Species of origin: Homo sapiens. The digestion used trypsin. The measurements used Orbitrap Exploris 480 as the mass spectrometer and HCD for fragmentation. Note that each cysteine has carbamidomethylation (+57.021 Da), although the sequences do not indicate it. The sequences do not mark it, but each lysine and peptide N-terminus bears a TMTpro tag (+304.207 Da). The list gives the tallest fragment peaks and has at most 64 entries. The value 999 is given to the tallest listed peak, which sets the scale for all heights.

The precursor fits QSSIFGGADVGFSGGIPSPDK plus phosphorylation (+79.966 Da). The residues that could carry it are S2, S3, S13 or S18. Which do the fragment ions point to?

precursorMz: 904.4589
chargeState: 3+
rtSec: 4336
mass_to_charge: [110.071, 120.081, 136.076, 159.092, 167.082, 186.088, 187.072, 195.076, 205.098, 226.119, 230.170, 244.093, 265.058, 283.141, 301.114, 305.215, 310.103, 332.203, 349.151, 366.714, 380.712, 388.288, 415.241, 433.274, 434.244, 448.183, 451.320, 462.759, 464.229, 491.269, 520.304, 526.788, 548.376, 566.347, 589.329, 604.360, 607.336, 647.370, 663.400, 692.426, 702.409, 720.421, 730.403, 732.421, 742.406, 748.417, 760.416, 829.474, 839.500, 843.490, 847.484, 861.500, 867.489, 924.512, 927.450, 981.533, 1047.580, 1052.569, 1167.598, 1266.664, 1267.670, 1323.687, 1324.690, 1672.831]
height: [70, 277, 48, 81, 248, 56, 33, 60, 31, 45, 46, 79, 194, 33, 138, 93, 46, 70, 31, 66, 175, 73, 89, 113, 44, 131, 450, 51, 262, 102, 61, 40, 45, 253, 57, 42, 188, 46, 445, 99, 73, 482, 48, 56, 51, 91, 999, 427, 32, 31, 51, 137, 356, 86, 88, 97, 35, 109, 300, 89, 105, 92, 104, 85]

Modification at S18 explains y5++ at 464.229 and y5 at 927.450; modification at S13 does not. Checked against b4 at 720.421, b5 at 867.489 and b9 at 1167.598: S18 fits, no fit for S3. The ion evidence from b4 at 720.421, b5 at 867.489 and b9 at 1167.598 matches a modified S18 and not a modification on S2. The modification is located at S18, i.e. QSSIFGGADVGFSGGIPS(ph)PDK.

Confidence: 0.99
Annotated peaks: 120.081: imm. F; 186.088: int. GGA; 187.072: int. AD; 205.098: int. FG; 244.093: int. GAD; 265.058: int. PS(ph); 301.114: int. GGAD; 305.215: whole tag; 332.203: y3++; 349.151: int. GFSG; 366.714: y4-H3PO4++; 415.241: y5-H3PO4++; 433.274: b1; 451.320: y1; 464.229: y5++; 520.304: b2; 566.347: y2; 589.329: b3-H2O; 607.336: b3; 663.400: y3; 692.426: a4; 702.409: b4-H2O; 720.421: b4; 732.421: y4-H3PO4; 829.474: y5-H3PO4; 839.500: a5; 867.489: b5; 924.512: b6; 927.450: y5; 981.533: b7; 1052.569: b8; 1167.598: b9; 1266.664: b10; 1267.670: b10 iso1; 1323.687: b11; 1324.690: b11 iso1